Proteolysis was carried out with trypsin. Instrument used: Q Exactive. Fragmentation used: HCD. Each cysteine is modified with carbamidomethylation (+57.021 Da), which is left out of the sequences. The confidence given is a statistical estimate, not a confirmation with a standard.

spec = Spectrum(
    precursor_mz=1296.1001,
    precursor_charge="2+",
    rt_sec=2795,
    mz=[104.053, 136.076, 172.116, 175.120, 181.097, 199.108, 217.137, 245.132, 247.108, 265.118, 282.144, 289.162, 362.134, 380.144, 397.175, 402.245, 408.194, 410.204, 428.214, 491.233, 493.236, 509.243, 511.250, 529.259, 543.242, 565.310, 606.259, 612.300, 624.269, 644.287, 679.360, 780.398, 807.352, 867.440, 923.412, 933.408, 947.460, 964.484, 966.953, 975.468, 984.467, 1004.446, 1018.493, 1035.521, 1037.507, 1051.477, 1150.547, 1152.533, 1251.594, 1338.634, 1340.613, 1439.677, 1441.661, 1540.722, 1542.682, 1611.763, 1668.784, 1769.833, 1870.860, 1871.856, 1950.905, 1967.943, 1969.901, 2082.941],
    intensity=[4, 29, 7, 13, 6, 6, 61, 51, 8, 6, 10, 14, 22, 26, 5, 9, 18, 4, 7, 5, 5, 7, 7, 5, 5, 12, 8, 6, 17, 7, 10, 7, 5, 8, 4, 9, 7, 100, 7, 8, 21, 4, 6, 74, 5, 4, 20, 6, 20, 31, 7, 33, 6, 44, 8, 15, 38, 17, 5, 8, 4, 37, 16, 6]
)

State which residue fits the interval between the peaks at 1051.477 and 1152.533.
gap=101.056; residue=threonine (T); residue mass=101.048

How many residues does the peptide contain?
It has 24 residues.

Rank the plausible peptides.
{"MIYTDPTTGATTSTDAPSTNYLNR": "99%"}

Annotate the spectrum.
104.05 immonium M
136.08 immonium Y
175.12 y(1)
181.10 internal PT-H2O
199.11 internal PT
217.14 a(2)
245.13 b(2)
247.11 internal YT-H2O
265.12 internal YT
289.16 y(2)
362.13 internal YTD-H2O
380.14 internal YTD
402.25 y(3)
408.19 b(3)
428.21 internal PTTGA
491.23 b(4)-H2O
509.24 b(4)
529.26 internal PTTGAT
565.31 y(4)
606.26 b(5)-H2O
624.27 b(5)
679.36 y(5)
780.40 y(6)
867.44 y(7)
923.41 b(8)
947.46 y(8)-NH3
964.48 y(8)
975.47 y(19)-H2O(2+)
984.47 y(19)(2+)
1018.49 y(9)-NH3
1035.52 y(9)
1051.48 b(10)
1150.55 y(10)
1152.53 b(11)
1251.59 y(11)
1338.63 y(12)
1340.61 b(13)
1439.68 y(13)
1441.66 b(14)
1540.72 y(14)
1611.76 y(15)
1668.78 y(16)
1769.83 y(17)
1870.86 y(18)
1871.86 y(18) iso1
1950.91 y(19)-NH3
1967.94 y(19)
2082.94 y(20)

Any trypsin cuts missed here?
No.

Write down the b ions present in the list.
b2, b3, b4, b5, b8, b10, b11, b13 and b14.

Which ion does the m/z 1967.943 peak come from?
At m/z 1967.943 the ion is y(19), which denotes the last 19 residues (PTTGATTSTDAPSTNYLNR), charge 1+.

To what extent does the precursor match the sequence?
Error in ppm: 0.0 (calculated m/z 1296.1001).